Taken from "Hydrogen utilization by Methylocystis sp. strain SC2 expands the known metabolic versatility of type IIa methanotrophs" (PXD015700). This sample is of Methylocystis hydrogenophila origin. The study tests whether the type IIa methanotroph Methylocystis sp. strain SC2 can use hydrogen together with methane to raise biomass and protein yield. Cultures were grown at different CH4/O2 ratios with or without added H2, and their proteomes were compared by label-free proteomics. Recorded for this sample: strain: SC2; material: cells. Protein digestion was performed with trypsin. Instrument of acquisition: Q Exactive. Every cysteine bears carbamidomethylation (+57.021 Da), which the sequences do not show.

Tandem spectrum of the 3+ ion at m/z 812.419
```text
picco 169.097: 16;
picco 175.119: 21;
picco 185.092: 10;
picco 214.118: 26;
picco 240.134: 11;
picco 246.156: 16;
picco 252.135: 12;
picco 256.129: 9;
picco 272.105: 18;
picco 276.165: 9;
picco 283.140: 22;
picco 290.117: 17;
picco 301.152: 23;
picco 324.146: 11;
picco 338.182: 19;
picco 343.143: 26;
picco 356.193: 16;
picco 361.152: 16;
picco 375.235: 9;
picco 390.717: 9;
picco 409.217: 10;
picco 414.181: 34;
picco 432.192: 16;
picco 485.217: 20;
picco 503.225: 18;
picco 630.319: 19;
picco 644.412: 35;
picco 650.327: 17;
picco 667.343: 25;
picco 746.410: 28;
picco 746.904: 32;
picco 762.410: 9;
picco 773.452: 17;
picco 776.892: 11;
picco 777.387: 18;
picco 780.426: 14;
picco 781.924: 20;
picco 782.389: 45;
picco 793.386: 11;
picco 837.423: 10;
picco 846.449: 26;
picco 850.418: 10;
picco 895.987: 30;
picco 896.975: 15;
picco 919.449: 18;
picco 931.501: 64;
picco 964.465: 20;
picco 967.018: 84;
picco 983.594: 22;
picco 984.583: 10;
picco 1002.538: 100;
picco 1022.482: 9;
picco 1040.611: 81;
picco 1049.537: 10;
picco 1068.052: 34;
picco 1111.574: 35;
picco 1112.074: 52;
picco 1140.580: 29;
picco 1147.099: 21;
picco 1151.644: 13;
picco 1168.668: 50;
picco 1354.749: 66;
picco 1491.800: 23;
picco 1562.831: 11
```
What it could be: {"AAASMAAAVEAHWQGPLEGLVVTR": "confident, 99%"}
Modifications: none; Calculated monoisotopic mass: 2434.2427 Da; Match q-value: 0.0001; From protein: Glycerate kinase (F7D13_11815, A0ABX6EKR3); Neutral mass: 2434.235 Da; Residues the ladder does not order: P16-L17, G19-V21
Fragment assignments:
175.119: y1+
214.118: b3+
272.105: ASM-H2O internal
276.165: y2+
283.140: b4-H2O+
290.117: ASM internal
301.152: b4+
324.146: HW internal
361.152: AASM internal
375.235: y3+
414.181: b5-H2O+
432.192: b5+
485.217: b6-H2O+
503.225: b6+
644.412: y6+
746.410: y13++
773.452: y7+
781.924: y14++
846.449: y15++
895.987: y16++
931.501: y17++
967.018: y18++
983.594: y9+
1002.538: y19++
1040.611: y10+
1068.052: y20++
1111.574: y21++
1112.074: y21++ isotope
1147.099: y22++
1151.644: y11-NH3+
1168.668: y11+
1354.749: y12+
1491.800: y13+
1562.831: y14+